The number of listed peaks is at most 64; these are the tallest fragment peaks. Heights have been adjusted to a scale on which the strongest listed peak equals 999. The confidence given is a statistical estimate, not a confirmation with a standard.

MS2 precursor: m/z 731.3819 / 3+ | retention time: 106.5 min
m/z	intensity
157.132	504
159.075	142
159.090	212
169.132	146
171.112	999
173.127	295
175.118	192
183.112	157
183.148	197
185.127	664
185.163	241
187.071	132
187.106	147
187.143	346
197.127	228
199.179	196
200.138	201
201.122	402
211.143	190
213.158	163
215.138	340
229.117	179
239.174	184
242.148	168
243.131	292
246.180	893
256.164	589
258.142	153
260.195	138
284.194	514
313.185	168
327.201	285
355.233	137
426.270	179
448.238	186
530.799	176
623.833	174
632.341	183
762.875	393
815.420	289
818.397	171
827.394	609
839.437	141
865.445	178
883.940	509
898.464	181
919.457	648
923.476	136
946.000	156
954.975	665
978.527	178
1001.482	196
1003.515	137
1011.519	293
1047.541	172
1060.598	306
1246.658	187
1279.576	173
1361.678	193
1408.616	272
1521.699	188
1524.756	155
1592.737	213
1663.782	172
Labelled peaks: 157.132 [internal AL-CO], 159.075 [internal DA-CO], 171.112 [b2], 173.127 [internal LS-CO], 183.112 [internal LS-H2O], 185.127 [internal AL], 187.071 [internal DA], 201.122 [internal LS], 215.138 [internal IE-CO], 243.131 [internal IE], 246.180 [y2], 256.164 [internal ALA], 284.194 [b3], 327.201 [internal ALAA], 355.233 [b4], 426.270 [b5], 448.238 [y4], 530.799 [y9(2+)], 623.833 [y11(2+)], 762.875 [y13(2+)], 818.397 [y14-H2O(2+)], 827.394 [y14(2+)], 883.940 [y15(2+)], 919.457 [y16(2+)], 954.975 [y17(2+)], 1011.519 [y18(2+)], 1060.598 [y9], 1246.658 [y11], 1361.678 [y12], 1524.756 [y13]
Likeliest peptide: VALAAIEYDADTRELLSDVK
Chance of being right: 90%
Mods: none
Calculated mass: 2191.1372 Da
Measured neutral mass: 2191.124 Da
Residues whose order the peaks leave open: V1-A2, A10-D11, T12-L16, S17-D18, V19-K20

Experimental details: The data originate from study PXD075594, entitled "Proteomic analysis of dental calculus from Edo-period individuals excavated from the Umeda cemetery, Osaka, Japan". Recorded for this sample: organism: Homo sapiens; material: dental calculus (archaeological). Digestion enzyme: trypsin. Acquired on Q Exactive Plus with HCD.